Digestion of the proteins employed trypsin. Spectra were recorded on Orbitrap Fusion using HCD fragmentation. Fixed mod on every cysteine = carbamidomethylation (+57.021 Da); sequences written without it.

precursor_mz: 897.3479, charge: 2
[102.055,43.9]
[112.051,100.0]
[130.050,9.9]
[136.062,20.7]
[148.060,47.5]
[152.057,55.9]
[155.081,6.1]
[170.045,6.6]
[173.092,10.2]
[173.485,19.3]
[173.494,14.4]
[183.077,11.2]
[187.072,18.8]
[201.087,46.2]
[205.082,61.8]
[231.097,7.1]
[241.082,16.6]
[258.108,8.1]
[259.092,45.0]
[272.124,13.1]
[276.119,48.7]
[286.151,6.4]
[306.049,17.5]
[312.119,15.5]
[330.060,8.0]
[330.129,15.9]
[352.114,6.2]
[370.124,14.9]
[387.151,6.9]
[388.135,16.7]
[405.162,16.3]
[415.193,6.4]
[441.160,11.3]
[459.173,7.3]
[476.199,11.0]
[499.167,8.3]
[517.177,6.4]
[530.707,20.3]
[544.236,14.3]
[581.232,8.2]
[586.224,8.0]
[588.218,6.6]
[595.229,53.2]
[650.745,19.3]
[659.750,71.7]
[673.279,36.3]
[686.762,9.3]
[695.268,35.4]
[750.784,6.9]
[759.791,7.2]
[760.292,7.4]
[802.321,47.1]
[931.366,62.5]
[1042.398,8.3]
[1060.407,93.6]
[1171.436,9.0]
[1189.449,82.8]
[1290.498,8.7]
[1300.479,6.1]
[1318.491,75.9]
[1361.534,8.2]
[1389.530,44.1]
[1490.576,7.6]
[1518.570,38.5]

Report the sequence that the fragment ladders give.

The uncharged mass of the precursor at m/z 897.3479 (2+) is 1792.681 Da.

y series, reading in from the C-terminus, initial value water plus a proton (19.018):
y1 148.060: +129.042 = E
y2 205.082: +57.022 = G
y3 276.119: +71.037 = A
y4 405.162: +129.043 = E
y5 476.199: +71.037 = A
Subtracting the last y ion from MH+: 1317.49 = an open gap

b ladder (N-terminus first), start = proton (1.007):
b2 286.151: +285.144 = a gap consistent with E + R, or V + W
b3 415.193: +129.042 = E
b4 544.236: +129.043 = E
b5 673.279: +129.043 = E
b6 802.321: +129.042 = E
b7 931.366: +129.045 = E
b8 1060.407: +129.041 = E
b9 1189.449: +129.042 = E
b10 1318.491: +129.042 = E
b11 1389.530: +71.039 = A
b12 1518.570: +129.040 = E
MH+ - H2O - last b ion: 257.11 = a gap consistent with A + W, or E + Q

From these steps alone: [285.144 Da]EEEEEEEEAEAGE.

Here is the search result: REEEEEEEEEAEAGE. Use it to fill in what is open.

285.144 = RE (calculated 285.144)
Whole peptide: calculated 1792.676 Da, measured 1792.681.

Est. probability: 99%
Labelled peaks: b8+ at 1060.407, b9+ at 1189.449, b10+ at 1318.491, b10++ at 659.750, b7+ at 931.366, y2+ at 205.082, b9++ at 595.229, y3+ at 276.119, y1+ at 148.060, b6+ at 802.321, int(EA) at 201.087, int(EE) at 259.092, b11+ at 1389.530, immonium E at 102.055, b12+ at 1518.570, b5+ at 673.279, b11++ at 695.268, b8++ at 530.707, b10-H2O++ at 650.745, y2-H2O+ at 187.072, int(EEE) at 388.135, int(EE-H2O) at 241.082, y4+ at 405.162, int(EEA) at 330.129, int(EEA-H2O) at 312.119, int(EEE-H2O) at 370.124, b4+ at 544.236, int(AEA) at 272.124, int(EA-H2O) at 183.077, y5+ at 476.199, int(EA-CO) at 173.092, y1-H2O+ at 130.050, b11-NH3++ at 686.762, b9-H2O+ at 1171.436, a10+ at 1290.498, b8-H2O+ at 1042.398, a11+ at 1361.534, y3-H2O+ at 258.108, b9-H2O++ at 586.224, a12+ at 1490.576, b12++ isotope at 760.292, int(EEEA) at 459.173, b12++ at 759.791, int(EE-CO) at 231.097, y4-H2O+ at 387.151, b12-H2O++ at 750.784, b3+ at 415.193, int(EEEE) at 517.177, b2+ at 286.151, b10-H2O+ at 1300.479